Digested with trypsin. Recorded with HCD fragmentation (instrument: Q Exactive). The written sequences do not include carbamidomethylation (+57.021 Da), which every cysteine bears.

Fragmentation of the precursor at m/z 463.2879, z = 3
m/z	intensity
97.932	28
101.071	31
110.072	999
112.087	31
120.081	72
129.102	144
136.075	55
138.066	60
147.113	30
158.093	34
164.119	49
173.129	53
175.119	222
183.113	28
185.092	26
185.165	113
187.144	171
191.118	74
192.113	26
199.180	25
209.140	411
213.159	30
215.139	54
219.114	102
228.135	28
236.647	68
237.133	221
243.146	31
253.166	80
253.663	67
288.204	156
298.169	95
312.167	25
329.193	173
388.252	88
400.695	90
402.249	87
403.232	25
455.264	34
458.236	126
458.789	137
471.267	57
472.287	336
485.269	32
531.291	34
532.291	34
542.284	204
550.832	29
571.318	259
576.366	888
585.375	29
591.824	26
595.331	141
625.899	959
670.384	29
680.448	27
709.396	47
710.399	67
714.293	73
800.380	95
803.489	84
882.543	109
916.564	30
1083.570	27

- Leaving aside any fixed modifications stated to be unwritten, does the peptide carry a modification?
  No.

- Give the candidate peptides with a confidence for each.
  - HVLRPSLLPSLR - confident, 99%

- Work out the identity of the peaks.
  110.07 (immonium H) | 112.09 (immonium R-NH3) | 158.09 (y1-NH3) | 175.12 (y1) | 185.09 (int(PS)) | 185.17 (int(VL-CO)) | 209.14 (a2) | 213.16 (int(VL)) | 228.14 (y4-NH3^2+) | 236.65 (y4^2+) | 237.13 (b2) | 253.66 (b4^2+) | 288.20 (y2) | 402.25 (b7^2+) | 455.26 (y4-NH3) | 458.79 (b8^2+) | 472.29 (y4) | 550.83 (b10^2+) | 576.37 (y10^2+) | 585.38 (y5) | 625.90 (y11^2+) | 680.45 (y6-H2O) | 803.49 (b7) | 882.54 (y8) | 916.56 (b8)
Likely also present: LGIPHHASGVNVVIEGPR, charge 4, m/z 463.76; its peaks: 329.19 (y3) | 458.24 (y4) | 571.32 (y5) | 670.38 (y6) | 1083.57 (b11)